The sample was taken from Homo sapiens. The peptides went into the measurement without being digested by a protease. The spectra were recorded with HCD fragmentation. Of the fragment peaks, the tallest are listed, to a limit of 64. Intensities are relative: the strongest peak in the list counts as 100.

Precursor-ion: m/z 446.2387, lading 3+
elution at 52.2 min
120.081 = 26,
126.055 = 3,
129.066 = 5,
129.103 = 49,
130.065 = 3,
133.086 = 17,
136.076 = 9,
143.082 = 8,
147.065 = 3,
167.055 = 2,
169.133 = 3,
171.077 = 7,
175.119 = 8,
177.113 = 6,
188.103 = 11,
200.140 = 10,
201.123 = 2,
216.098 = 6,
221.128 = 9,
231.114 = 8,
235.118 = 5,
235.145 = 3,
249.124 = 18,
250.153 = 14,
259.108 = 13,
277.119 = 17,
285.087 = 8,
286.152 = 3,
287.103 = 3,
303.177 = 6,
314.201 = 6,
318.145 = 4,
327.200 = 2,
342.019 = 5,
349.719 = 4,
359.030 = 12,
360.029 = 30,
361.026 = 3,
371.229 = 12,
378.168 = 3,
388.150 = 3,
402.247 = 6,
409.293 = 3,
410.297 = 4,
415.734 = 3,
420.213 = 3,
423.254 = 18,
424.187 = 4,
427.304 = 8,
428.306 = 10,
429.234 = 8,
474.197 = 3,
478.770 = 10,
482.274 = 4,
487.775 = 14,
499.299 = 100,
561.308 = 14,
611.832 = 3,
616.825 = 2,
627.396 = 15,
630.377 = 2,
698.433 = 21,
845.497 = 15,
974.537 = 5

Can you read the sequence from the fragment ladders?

A precursor at m/z 446.2387 with charge 3+ means a neutral mass of 1335.694 Da.

For the y series, read from the C-terminus and start from water plus a proton (19.018):
y1 175.119: +156.101 = R
y2 303.177: +128.058 = Q
y3 402.247: +99.070 = V
y4 499.299: +97.052 = P
y5 627.396: +128.097 = K
y6 698.433: +71.037 = A
y7 845.497: +147.064 = F
y8 974.537: +129.040 = E
Last y -> MH+ (whole peptide): 362.16 = a gap, not read here

Reading, N- to C-terminus: (362.16 Da)EFAKPVQR (unresolved stretches are given as masses).

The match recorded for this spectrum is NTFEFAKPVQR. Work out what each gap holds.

NTF accounts for the 362.16 gap (calc. 362.159).
Peptide mass: 1335.694 Da (calculated).

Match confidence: high, 99%
Identified fragments:
120.081 → imm(F)
175.119 → y1
188.103 → a2
200.140 → int(AK)
216.098 → b2
221.128 → int(TF-28)
231.114 → int(TF-18)
249.124 → int(TF)
250.153 → y4^2
259.108 → int(FE-18)
277.119 → int(FE)
286.152 → y2-17
303.177 → y2
314.201 → y5^2
349.719 → y6^2
378.168 → int(TFE)
402.247 → y3
423.254 → y7^2
424.187 → int(FEF)
474.197 → b4-18
478.770 → y8-18^2
482.274 → y4-17
487.775 → y8^2
499.299 → y4
561.308 → y9^2
611.832 → y10^2
627.396 → y5
698.433 → y6
845.497 → y7
974.537 → y8